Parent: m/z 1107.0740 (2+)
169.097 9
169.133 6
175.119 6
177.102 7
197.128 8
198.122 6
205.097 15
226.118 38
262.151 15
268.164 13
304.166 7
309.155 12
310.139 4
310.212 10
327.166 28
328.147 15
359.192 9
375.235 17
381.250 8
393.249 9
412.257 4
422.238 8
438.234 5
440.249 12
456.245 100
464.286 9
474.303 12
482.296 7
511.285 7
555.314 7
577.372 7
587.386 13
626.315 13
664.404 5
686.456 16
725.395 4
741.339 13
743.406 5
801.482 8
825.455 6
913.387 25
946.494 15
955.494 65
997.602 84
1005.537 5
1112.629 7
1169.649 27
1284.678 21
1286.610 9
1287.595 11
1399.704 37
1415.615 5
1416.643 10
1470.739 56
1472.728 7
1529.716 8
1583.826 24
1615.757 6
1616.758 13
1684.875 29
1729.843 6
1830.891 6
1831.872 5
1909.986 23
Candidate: GFVPQTLADDGDPVDVLVISR
Assignment confidence: very high, 99%
Modified residues: none | Molecular formula: C98H157N25O33 | Monoisotopic mass: 2212.1376 Da | Intensity explained: 64% | Bonds covered: 17 of 20 | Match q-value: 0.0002 | From protein: Inorganic pyrophosphatase (ppa, O67501) | Species: Aquifex aeolicus
Assigned peaks: 175.119 = y1, 262.151 = y2, 375.235 = y3, 474.303 = y4, 587.386 = y5, 686.456 = y6, 801.482 = y7, 997.602 = y9, 1112.629 = y10, 1169.649 = y11, 1284.678 = y12, 1399.704 = y13, 1470.739 = y14, 1583.826 = y15, 1684.875 = y16, 1909.986 = y18, 955.494 = y18^2, 205.097 = b2, 304.166 = b3, 743.406 = b7, 946.494 = y18-H2O^2, 725.395 = b7-H2O, 177.102 = a2, 169.133 = internal-VP-CO, 197.128 = internal-VP, 198.122 = internal-PQ-CO, 226.118 = internal-PQ, 309.155 = internal-PQT-H2O, 327.166 = internal-PQT, 440.249 = internal-PQTL, 511.285 = internal-PQTLA, 626.315 = internal-PQTLAD

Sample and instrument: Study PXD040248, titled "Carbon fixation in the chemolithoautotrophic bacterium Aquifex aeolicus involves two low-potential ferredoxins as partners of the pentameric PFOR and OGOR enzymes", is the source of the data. The biological source of the sample is Aquifex aeolicus. Experimental condition: strain: VF5; material: cells; medium: SME mineral medium with thiosulfate under H2/CO2; time: late exponential phase; extract: total protein extract (5% SDS), S-Trap digestion. The digest was prepared with trypsin. Run on Q Exactive, fragmented with HCD.